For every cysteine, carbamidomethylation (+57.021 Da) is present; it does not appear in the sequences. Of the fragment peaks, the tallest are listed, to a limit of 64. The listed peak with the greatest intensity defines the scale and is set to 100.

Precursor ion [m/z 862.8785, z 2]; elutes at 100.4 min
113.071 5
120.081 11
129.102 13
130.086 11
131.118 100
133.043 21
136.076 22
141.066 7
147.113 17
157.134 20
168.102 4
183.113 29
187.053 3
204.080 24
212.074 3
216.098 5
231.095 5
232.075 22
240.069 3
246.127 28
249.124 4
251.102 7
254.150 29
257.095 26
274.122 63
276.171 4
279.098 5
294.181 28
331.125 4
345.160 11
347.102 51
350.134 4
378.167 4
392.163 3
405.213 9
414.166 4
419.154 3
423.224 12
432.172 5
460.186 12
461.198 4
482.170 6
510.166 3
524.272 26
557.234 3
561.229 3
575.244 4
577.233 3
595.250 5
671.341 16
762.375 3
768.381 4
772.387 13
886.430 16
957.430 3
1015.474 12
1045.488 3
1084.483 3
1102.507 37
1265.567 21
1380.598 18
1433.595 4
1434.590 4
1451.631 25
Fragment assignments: b_2 274.122; int CAD 347.102; y_9 1102.507; y_2 294.181; a_2 246.127; y_4 524.272; y_12 1451.631; int CA-CO 204.080; int CA 232.075; imm. Y 136.076; imm. C(cam) 133.043; y_10 1265.567; y_11 1380.598; y_1 147.113; y_7 886.430; y_5 671.341; y_1-H2O 129.102; y_6 772.387; y_8 1015.474; y_3 423.224; b_4 460.186; b_3 345.160; y_1-NH3 130.086; imm. F 120.081; y_3-H2O 405.213; int YS 251.102; int SENT 432.172; int DY 279.098; int NT 216.098; int TF 249.124; y_2-H2O 276.171; int ADY 350.134; int FTE 378.167; int SEN 331.125; int CADY 510.166
First choice: LCADYSENTFTEFK (high)
Formula: C76H109N17O27S
Error: +1.4 ppm
Backbone bonds with an ion: 12 of 13
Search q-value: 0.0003
Protein: Vitamin D-binding protein (GC, A0A8P0TJY2)
Residues: 423-436
Protein's organism: Canis lupus
Observed mass: 1723.742 Da

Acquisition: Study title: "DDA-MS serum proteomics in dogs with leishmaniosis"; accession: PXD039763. The sample was obtained from Canis lupus familiaris. Proteins were subjected to digestion with trypsin. For these measurements the instrument was Q Exactive.